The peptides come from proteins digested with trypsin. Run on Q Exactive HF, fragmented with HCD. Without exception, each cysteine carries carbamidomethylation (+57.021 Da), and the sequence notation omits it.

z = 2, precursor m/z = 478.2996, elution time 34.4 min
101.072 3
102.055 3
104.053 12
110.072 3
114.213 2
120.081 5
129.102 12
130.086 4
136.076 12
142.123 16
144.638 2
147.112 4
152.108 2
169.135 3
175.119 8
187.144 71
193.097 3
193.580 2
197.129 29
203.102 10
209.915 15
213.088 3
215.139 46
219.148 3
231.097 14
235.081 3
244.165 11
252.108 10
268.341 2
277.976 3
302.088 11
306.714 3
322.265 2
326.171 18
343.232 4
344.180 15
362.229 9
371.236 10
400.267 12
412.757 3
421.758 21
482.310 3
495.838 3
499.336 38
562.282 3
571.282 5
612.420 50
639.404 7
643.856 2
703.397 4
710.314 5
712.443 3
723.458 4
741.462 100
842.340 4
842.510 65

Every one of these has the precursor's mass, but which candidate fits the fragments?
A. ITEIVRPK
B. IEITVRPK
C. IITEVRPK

Choice A (ITEIVRPK). The number of matched b and y ions is 13 for A, 7 for B and 7 for C.

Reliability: almost certain
Peaks accounted for: imm(E) = 102.055; y1-H2O = 129.102; y1-NH3 = 130.086; y1 = 147.112; a2 = 187.144; b2-H2O = 197.129; TE-CO internal = 203.102; TE-H2O internal = 213.088; b2 = 215.139; TE internal = 231.097; y2 = 244.165; y5(2+) = 306.714; b3-H2O = 326.171; b3 = 344.180; y6-H2O(2+) = 362.229; y6(2+) = 371.236; y3 = 400.267; y7-H2O(2+) = 412.757; y7(2+) = 421.758; y4-NH3 = 482.310; y4 = 499.336; y5 = 612.420; b6 = 712.443; y6-H2O = 723.458; y6 = 741.462; y7 = 842.510